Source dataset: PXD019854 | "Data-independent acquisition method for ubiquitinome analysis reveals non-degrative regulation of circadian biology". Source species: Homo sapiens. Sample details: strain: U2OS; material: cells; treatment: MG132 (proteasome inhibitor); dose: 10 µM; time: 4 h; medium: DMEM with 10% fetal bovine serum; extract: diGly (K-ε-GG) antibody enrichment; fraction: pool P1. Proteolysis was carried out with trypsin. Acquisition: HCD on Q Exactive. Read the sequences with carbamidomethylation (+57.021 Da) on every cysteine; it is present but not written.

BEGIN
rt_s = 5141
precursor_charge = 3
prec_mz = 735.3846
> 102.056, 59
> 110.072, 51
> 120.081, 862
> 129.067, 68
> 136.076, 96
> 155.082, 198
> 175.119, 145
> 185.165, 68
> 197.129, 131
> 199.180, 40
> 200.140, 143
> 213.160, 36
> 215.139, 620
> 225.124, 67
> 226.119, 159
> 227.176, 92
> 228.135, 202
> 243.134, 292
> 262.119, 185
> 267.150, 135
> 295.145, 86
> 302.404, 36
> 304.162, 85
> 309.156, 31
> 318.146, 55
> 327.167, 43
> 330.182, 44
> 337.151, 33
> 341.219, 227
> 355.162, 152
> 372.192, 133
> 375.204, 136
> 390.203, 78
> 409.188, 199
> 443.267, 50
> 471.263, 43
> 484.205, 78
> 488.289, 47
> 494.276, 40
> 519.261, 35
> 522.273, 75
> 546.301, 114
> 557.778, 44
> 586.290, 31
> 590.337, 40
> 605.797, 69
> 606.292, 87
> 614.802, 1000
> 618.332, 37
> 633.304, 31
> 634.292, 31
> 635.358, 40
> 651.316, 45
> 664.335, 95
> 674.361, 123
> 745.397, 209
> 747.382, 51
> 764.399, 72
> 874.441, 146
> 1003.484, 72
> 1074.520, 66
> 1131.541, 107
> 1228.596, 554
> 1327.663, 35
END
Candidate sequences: {"EIFFNILVPGAEEAQK[GG]ER": "very high, 99%"}
PTMs: a diglycine remnant of ubiquitin on K16
Calculated monoisotopic mass: 2203.1273 Da
Precursor error: +2.1 ppm
Backbone bonds with an ion: 15 of 17
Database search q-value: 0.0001
Protein: Protein OS-9 (OS9, Q13438)
Residues: 620-637
Neutral mass: 2203.132 Da
Order not shown by the fragments: E1-I2, F4-N5
Ions assigned: 102.056 -> a1 | 120.081 -> immonium F | 129.067 -> internal-GA | 155.082 -> internal-PG | 175.119 -> y1 | 185.165 -> internal-LV-CO | 197.129 -> internal-VP | 199.180 -> internal-IL-CO | 200.140 -> internal-NI-CO | 213.160 -> internal-LV | 215.139 -> a2 | 225.124 -> b2-H2O | 226.119 -> internal-PGA | 227.176 -> internal-IL | 228.135 -> internal-NI | 243.134 -> b2 | 262.119 -> internal-FN | 267.150 -> internal-FF-CO | 295.145 -> internal-FF | 304.162 -> y2 | 341.219 -> internal-NIL | 355.162 -> internal-PGAE | 372.192 -> b3-H2O | 375.204 -> internal-FNI | 390.203 -> b3 | 409.188 -> internal-FFN | 484.205 -> internal-PGAEE | 488.289 -> internal-FNIL | 519.261 -> b4-H2O | 522.273 -> internal-IFFN | 546.301 -> y3 | 605.797 -> y10-H2O++ | 606.292 -> y10-NH3++ | 614.802 -> y10++ | 633.304 -> b5-H2O | 634.292 -> b5-NH3 | 651.316 -> b5 | 664.335 -> y11++ | 674.361 -> y4 | 745.397 -> y5 | 764.399 -> b6 | 874.441 -> y6 | 1003.484 -> y7 | 1074.520 -> y8 | 1131.541 -> y9 | 1228.596 -> y10 | 1327.663 -> y11